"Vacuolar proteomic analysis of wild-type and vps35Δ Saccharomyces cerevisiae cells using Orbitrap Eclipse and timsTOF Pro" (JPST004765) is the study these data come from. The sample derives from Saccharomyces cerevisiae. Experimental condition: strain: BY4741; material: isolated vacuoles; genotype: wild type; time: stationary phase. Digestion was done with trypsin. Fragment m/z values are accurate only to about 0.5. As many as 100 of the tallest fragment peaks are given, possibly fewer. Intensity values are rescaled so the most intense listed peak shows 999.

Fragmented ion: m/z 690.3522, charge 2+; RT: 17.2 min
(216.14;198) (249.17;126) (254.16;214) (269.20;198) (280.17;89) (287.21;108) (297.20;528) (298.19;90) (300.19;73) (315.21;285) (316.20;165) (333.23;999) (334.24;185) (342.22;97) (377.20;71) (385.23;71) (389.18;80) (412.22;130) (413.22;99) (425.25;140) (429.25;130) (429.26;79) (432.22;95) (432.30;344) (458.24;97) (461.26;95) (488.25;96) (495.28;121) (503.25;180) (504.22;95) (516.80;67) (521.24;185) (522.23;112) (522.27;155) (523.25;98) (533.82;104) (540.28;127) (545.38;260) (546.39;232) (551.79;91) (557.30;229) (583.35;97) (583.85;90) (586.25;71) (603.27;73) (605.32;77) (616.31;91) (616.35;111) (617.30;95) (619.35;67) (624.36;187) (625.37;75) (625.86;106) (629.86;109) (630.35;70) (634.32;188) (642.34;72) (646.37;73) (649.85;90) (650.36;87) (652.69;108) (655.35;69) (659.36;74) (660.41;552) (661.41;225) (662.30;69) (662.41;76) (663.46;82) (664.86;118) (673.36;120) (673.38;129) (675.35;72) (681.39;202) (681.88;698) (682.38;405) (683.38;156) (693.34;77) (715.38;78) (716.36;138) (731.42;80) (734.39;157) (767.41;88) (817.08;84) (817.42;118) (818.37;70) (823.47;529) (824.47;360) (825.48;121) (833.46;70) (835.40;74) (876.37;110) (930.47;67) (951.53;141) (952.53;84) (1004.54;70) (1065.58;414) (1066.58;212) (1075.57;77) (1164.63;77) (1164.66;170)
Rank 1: NTVNQYDLVWK (high, 99%)
Elemental formula: C63H94N16O19 | Theoretical neutral mass: 1378.6881 Da | Precursor error: +1.3 ppm | Matched intensity: 43% | Bonds covered: 8 of 10 | Protein match: Uncharacterized protein YMR160W (YMR160W, Q03823) | Protein positions: 708-718 | Specificity: one end was not made by the enzyme | Order taken from the database: N1-T2, W10-K11
Fragment assignments: 333.23 y2 | 660.41 y5 | 823.47 y6 | 297.20 b3-H2O | 1065.58 y8 | 824.47 y6 isotope | 432.30 y3 | 315.21 b3 | 545.38 y4 | 557.30 b5 | 661.41 y5 isotope | 1066.58 y8 isotope | 681.39 p-H2O++ | 216.14 b2 | 1164.66 y9 | 951.53 y7 | 412.22 b4-NH3 | 429.25 b4 | 540.28 b5-NH3 | 817.42 b7-H2O | 287.21 a3 | 952.53 y7 isotope | 835.40 b7 | 642.34 y5-H2O | 930.47 b8-H2O